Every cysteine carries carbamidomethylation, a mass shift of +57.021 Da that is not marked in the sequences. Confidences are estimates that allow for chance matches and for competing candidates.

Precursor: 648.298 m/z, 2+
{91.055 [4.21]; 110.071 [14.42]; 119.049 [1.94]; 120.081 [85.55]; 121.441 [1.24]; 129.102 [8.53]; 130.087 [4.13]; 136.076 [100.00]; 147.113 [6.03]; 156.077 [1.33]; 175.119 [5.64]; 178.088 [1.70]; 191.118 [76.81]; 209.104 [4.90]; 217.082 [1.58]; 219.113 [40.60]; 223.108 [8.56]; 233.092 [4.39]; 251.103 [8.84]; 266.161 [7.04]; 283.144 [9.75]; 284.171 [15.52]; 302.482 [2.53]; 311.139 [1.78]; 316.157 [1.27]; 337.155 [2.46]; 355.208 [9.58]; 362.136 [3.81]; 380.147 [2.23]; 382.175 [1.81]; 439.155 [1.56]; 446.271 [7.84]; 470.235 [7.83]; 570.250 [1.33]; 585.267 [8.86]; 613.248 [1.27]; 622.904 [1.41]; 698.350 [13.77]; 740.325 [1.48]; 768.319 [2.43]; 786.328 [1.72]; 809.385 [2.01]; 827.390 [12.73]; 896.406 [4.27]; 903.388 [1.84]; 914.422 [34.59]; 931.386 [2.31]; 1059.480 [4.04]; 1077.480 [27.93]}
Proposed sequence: AFYSELDDAHK [very strong]
Formula: C58H82N14O20
Monoisotopic mass: 1294.5830 Da
Bonds covered: 9 of 10
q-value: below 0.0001
Order not shown by the fragments: A1-F2
Assigned peaks: imm. H at 110.071, imm. F at 120.081, y1-H2O at 129.102, y1-NH3 at 130.087, imm. Y at 136.076, y1 at 147.113, a2 at 191.118, int. AH at 209.104, int. SE at 217.082, b2 at 219.113, int. YS-CO at 223.108, int. YS-H2O at 233.092, int. YS at 251.103, y2-H2O at 266.161, int. FY-CO at 283.144, y2 at 284.171, int. FY at 311.139, y3 at 355.208, int. YSE-H2O at 362.136, int. YSE at 380.147, b3 at 382.175, int. DDAH at 439.155, y4 at 470.235, y5 at 585.267, y6 at 698.350, y7-H2O at 809.385, y7 at 827.390, y8-H2O at 896.406, y8 at 914.422, y9-H2O at 1059.480, y9 at 1077.480

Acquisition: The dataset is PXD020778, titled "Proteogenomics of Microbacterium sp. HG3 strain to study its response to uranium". Sample: Microbacterium sp. Recorded for this sample: strain: HG3. Digestion protease: trypsin. Measurements were performed with Q Exactive HF as the instrument.